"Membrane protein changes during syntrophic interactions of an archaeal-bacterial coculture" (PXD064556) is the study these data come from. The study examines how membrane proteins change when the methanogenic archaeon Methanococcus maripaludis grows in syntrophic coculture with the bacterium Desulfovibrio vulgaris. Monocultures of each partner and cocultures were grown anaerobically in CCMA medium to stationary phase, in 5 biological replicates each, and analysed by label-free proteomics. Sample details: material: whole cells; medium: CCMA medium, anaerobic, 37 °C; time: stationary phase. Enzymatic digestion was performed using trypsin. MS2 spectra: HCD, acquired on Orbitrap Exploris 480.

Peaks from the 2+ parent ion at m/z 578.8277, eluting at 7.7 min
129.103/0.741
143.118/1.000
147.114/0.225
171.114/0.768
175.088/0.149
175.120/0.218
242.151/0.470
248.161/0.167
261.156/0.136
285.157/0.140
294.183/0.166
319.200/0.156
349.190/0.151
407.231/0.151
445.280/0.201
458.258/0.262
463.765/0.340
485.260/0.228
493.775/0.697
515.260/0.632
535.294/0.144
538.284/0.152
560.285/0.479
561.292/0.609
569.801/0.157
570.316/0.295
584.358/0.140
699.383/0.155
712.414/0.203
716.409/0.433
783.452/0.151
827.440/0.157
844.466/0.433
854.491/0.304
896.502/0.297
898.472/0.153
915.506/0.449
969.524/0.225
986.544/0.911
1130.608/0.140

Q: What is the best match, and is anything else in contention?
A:
- AVAAQGRLEKN: firm

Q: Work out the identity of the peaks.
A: a2 = 143.118; b2 = 171.114; b3 = 242.151; y2 = 261.156; y8 2+ = 458.258; y9-NH3 2+ = 485.260; y9 2+ = 493.775; precursor-NH3 2+ = 570.316; y6-NH3 = 699.383; y6 = 716.409; y7-NH3 = 827.440; y7 = 844.466; b9 = 896.502; y8-NH3 = 898.472; y8 = 915.506; y9-NH3 = 969.524; y9 = 986.544

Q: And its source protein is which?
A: 2,3-bisphosphoglycerate-dependent phosphoglycerate mutase (gpmA, Q727C0, Nitratidesulfovibrio vulgaris), residues 240 to 250.